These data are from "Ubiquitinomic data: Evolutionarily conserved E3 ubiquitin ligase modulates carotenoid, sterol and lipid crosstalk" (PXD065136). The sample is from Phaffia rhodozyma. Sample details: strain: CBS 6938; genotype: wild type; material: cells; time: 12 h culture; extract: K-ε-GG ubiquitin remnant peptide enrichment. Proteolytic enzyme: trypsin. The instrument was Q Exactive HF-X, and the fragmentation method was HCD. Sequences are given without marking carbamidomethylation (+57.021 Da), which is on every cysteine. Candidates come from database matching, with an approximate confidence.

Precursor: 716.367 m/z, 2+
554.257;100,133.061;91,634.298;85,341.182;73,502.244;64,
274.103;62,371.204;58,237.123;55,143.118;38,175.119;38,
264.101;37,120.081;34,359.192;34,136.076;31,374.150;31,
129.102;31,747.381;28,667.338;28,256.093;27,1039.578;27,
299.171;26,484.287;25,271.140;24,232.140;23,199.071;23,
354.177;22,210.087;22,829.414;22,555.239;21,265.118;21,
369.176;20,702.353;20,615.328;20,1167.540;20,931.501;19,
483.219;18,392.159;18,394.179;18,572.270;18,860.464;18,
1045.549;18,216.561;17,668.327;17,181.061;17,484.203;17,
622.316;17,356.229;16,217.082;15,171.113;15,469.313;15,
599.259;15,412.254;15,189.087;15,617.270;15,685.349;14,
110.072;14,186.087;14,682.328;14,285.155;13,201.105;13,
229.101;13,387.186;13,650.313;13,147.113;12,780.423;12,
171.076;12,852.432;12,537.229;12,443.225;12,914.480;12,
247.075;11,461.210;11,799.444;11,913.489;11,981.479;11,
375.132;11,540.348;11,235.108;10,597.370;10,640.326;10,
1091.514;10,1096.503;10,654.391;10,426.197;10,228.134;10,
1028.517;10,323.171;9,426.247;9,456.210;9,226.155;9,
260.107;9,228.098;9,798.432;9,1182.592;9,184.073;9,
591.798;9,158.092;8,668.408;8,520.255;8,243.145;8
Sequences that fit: {"ESGINALIK[GG]QMN": 0.99}
Calculated monoisotopic mass: 1430.7188 Da; Bond coverage: 10 of 11; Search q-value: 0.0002; Protein's organism: Phaffia rhodozyma; Precursor neutral mass: 1430.719 Da; Stretches of unproven order: E1-S2
What each peak is: {"133.061": "y1", "189.087": "a2", "199.071": "b2-H2O", "217.082": "b2", "247.075": "y2-NH3", "256.093": "b3-H2O", "264.101": "y2", "274.103": "b3", "285.155": "internal-GIN", "299.171": "internal-INA", "359.192": "a4", "369.176": "b4-H2O", "374.150": "y3-H2O", "375.132": "y3-NH3", "387.186": "b4", "392.159": "y3", "412.254": "internal-INAL", "469.313": "internal-LIK[GG]", "483.219": "b5-H2O", "484.203": "b5-NH3", "484.287": "internal-IK[GG]Q", "502.244": "internal-K[GG]QM", "540.348": "internal-ALIK[GG]", "554.257": "b6-H2O", "555.239": "b6-NH3", "572.270": "b6", "597.370": "internal-LIK[GG]Q", "615.328": "internal-IK[GG]QM", "617.270": "y4-NH3", "634.298": "y4", "667.338": "b7-H2O", "668.327": "b7-NH3", "685.349": "b7", "747.381": "y5", "780.423": "b8-H2O", "798.432": "b8", "860.464": "y6", "914.480": "y7-NH3", "931.501": "y7", "1028.517": "y8-NH3", "1045.549": "y8"}